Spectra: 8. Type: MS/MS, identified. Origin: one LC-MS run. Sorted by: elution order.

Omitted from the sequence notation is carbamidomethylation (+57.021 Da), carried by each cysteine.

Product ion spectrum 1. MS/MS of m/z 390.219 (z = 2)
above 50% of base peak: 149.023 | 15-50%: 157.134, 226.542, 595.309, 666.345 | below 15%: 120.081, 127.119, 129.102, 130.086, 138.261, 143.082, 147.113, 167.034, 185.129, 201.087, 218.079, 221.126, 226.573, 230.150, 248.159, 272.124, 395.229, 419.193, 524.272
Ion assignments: {"y1 +K": 147.113, "y2 +T": 248.159, "y3 +F": 395.229, "y4 +E": 524.272, "y5 +A": 595.309, "y6 +A": 666.345, "b2 +IA": 185.129, "y1-H2O": 129.102, "y1-NH3": 130.086, "y2-H2O": 230.150, "a2": 157.134, "AA internal": 143.082, "AE internal": 201.087, "AAE internal": 272.124, "AAEF internal": 419.193, "imm F": 120.081}
Suggested sequence: IAAEFTK [0.99]
Formula: C36H58N8O11; Intensity explained: 53%; Order taken from the database: none

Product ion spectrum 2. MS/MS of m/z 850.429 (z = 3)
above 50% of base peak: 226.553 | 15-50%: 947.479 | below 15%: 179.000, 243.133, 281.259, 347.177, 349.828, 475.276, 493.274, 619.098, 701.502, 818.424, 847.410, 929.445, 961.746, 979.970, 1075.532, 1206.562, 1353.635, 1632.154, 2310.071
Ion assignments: {"y7": 818.424, "y8 +E": 947.479, "y9 +Q": 1075.532, "y10 +M": 1206.562, "y11 +F": 1353.635, "y14²⁺ +PDK": 847.410, "b2 +EI": 243.133, "b4 +IH": 493.274}
Suggested sequence: EIIHVTYPDKFMQEQETTIAR [0.90]
Formula: C113H177N29O36S; Intensity explained: 31%; Order taken from the database: E1-I2, I3-H4, V5-Y7, P8-K10, Q15-R21

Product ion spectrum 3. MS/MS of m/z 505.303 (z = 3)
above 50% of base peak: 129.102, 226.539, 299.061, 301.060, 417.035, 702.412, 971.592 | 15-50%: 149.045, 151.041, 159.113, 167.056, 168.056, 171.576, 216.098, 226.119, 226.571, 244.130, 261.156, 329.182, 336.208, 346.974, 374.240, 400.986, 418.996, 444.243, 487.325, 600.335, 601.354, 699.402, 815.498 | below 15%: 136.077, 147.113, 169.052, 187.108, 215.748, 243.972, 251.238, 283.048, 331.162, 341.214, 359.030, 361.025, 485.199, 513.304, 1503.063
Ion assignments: {"y1 +K": 147.113, "y2 +N": 261.156, "y3 +L": 374.240, "y4 +L": 487.325, "y6 +TN": 702.412, "y7 +I": 815.498, "y9 +GV": 971.592, "b2 +VS": 187.108, "b6": 600.335, "b7 +V": 699.402, "y1-H2O": 129.102, "y2-NH3": 244.130, "a2": 159.113, "ITN internal": 329.182, "SDK internal": 331.162, "SDKI internal": 444.243}
Suggested sequence: VSDKIGVITNLLNK [0.99]
Formula: C67H120N18O21; Intensity explained: 41%; Order taken from the database: V1-S2, D3-I5, T9-N10

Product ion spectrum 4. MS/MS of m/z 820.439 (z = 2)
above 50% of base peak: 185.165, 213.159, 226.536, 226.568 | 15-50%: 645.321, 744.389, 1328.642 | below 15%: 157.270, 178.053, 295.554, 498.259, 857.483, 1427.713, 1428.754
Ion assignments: {"y4": 498.259, "y5 +F": 645.321, "y6 +V": 744.389, "y11": 1328.642, "y12 +V": 1427.713, "b2 +VI": 213.159, "a2": 185.165}
Suggested sequence: VIVNENNIVFSTYK [0.90]
Formula: C75H118N18O23; Intensity explained: 49%; Order taken from the database: V1-I2, N4-I8, S11-K14

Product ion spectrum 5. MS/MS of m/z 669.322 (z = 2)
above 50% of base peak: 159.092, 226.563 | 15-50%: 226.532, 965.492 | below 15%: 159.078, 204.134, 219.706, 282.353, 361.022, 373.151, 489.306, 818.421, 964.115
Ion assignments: {"y2 +GK": 204.134, "y5 +VSV": 489.306, "y8 +EAE": 818.421, "y9 +F": 965.492, "b3 +GEW": 373.151, "a2": 159.078, "imm W": 159.092}
Suggested sequence: GEWFEAEVSVGK [0.90]
Formula: C61H88N14O20; Intensity explained: 44%; Order taken from the database: G1-W3, E5-E7, V8-V10, G11-K12

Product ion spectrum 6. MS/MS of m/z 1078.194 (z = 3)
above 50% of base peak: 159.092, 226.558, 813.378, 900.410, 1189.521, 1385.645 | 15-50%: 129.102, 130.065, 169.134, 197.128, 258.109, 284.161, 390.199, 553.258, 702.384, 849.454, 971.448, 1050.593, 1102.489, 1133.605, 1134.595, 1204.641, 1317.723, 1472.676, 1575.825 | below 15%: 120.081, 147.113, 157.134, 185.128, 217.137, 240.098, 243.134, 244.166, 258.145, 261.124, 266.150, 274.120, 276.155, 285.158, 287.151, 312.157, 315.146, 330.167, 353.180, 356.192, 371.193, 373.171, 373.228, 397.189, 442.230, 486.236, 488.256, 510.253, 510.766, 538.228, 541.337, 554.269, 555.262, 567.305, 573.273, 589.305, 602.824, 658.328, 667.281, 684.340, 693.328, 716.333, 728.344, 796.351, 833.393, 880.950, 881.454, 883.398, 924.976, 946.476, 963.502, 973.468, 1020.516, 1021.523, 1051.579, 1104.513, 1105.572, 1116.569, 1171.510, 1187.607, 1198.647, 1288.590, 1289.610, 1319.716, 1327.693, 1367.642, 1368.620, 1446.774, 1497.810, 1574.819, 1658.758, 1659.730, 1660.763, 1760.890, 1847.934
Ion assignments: {"y1 +K": 147.113, "y2 +E": 276.155, "y3 +N": 390.199, "y4 +Y": 553.258, "y5 +Y": 716.333, "y6 +P": 813.378, "y7 +S": 900.410, "y8 +A": 971.448, "y9 +M": 1102.489, "y10 +S": 1189.521, "y11 +V": 1288.590, "y12 +P": 1385.645, "y12²⁺": 693.328, "y13 +S": 1472.676, "y14 +W": 1658.758, "b3 +KMI": 373.228, "b4 +D": 488.256, "b5 +T": 589.305, "b6 +L": 702.384, "b7 +F": 849.454, "b8 +N": 963.502, "b9 +G": 1020.516, "b9²⁺": 510.766, "b10 +L": 1133.605, "b10²⁺": 567.305, "b11 +A": 1204.641, "b11²⁺": 602.824, "b12 +I": 1317.723, "b13 +E": 1446.774, "b14 +Q": 1574.819, "b15 +W": 1760.890, "b15²⁺": 880.950, "b16 +S": 1847.934, "y1-H2O": 129.102, "y2-H2O": 258.145, "y3-NH3": 373.171, "y6-NH3": 796.351, "y10-H2O": 1171.510, "y12-H2O": 1367.642, "y12-NH3": 1368.620, "b8-NH3": 946.476, "b10-NH3": 1116.569, "b11-NH3": 1187.607, "LA-CO internal": 157.134, "PV-CO internal": 169.134, "LA internal": 185.128, "PV internal": 197.128, "EQ-H2O internal": 240.098, "IE internal": 243.134, "EQ internal": 258.109, "PY internal": 261.124, "SPV-H2O internal": 266.150, "WS internal": 274.120, "SPV internal": 284.161, "NGL internal": 285.158, "QW-CO internal": 287.151, "IDT-H2O internal": 312.157, "QW internal": 315.146, "IDT internal": 330.167, "IEQ-H2O internal": 353.180, "NGLA internal": 356.192, "IEQ internal": 371.193, "AIEQ internal": 442.230, "PVSMA internal": 486.236, "PYYN internal": 538.228, "PVSMAS internal": 573.273, "imm F": 120.081, "imm W": 159.092, "b15²⁺ M+1": 881.454, "b9 M+1": 1021.523, "b14 M+1": 1575.825}
Suggested sequence: KMIDTLFNGLAIEQWSPVSMASPYYNEK [0.99]
Formula: C147H222N34O44S2; Intensity explained: 81%; Order taken from the database: K1-I3

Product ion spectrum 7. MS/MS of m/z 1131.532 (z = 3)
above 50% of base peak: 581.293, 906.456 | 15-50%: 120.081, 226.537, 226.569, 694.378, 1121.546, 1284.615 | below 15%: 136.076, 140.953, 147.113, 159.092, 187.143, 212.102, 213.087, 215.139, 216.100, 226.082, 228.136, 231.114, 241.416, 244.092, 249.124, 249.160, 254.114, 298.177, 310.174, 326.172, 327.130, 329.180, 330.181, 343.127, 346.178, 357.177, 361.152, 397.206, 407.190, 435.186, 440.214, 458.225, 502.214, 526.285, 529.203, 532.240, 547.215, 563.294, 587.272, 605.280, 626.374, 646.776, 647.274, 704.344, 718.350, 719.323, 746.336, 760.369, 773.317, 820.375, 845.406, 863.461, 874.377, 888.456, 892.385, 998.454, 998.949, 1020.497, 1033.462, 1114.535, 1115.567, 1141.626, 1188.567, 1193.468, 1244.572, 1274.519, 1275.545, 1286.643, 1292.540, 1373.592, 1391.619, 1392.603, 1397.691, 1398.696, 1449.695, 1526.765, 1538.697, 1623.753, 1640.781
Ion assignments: {"y1 +K": 147.113, "y2 +Y": 310.174, "y3 +S": 397.206, "y5 +PS": 581.293, "y6 +I": 694.378, "y8 +PD": 906.456, "y9 +N": 1020.497, "y10 +T": 1121.546, "y11 +Y": 1284.615, "y12 +I": 1397.691, "y14 +NE": 1640.781, "b5": 547.215, "b8 +PFT": 892.385, "b11 +ADD": 1193.468, "b12 +V": 1292.540, "b13 +V": 1391.619, "b14 +F": 1538.697, "y8-H2O": 888.456, "y14-NH3": 1623.753, "b5-H2O": 529.203, "b7-H2O": 773.317, "b8-H2O": 874.377, "b12-H2O": 1274.519, "b13-H2O": 1373.592, "a3": 361.152, "TL-CO internal": 187.143, "NP internal": 212.102, "PD internal": 213.087, "TL internal": 215.139, "TN internal": 216.100, "NE-H2O internal": 226.082, "LN internal": 228.136, "FT-H2O internal": 231.114, "NE internal": 244.092, "FT internal": 249.124, "IPS internal": 298.177, "PDI internal": 326.172, "NPD internal": 327.130, "TLN internal": 329.180, "TPF internal": 346.178, "LNE internal": 357.177, "FTAD internal": 435.186, "NPDI internal": 440.214, "TLNE internal": 458.225, "PFTAD internal": 532.240, "imm F": 120.081, "imm Y": 136.076, "imm W": 159.092, "y12 M+1": 1398.696}
Suggested sequence: WSDGTPFTADDVVFTLNEIYTNPDIPSSYK [0.99]
Formula: C155H222N34O52; Intensity explained: 67%; Order taken from the database: W1-T5, P6-T8, A9-D11, T15-L16, N17-E18, P23-D24, P26-S27

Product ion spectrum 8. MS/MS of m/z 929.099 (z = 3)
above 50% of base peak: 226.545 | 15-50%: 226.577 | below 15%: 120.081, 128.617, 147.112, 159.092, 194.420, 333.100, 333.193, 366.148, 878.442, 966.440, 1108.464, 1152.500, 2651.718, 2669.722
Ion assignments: {"y1 +K": 147.112, "y2 +W": 333.193, "y8": 966.440, "y9 +W": 1152.500, "b3 +MYA": 366.148, "b10": 1108.464, "imm F": 120.081, "imm W": 159.092}
Suggested sequence: MYAVENGDIDLVIEAWDNGFEAWK [0.90]
Formula: C127H181N29O40S; Intensity explained: 33%; Order taken from the database: M1-A3, V4-D10, L11-A15, D17-A22

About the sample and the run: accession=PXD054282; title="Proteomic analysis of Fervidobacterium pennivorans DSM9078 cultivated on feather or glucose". Sample source (organism): Fervidobacterium pennivorans DSM 9078. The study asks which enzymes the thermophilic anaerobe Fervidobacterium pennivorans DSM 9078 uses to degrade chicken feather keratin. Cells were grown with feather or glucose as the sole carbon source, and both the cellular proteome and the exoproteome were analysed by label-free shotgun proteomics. Sample details: strain: DSM 9078; genome: CP003260. Proteins were digested with trypsin. The instrument used was Orbitrap Exploris 480.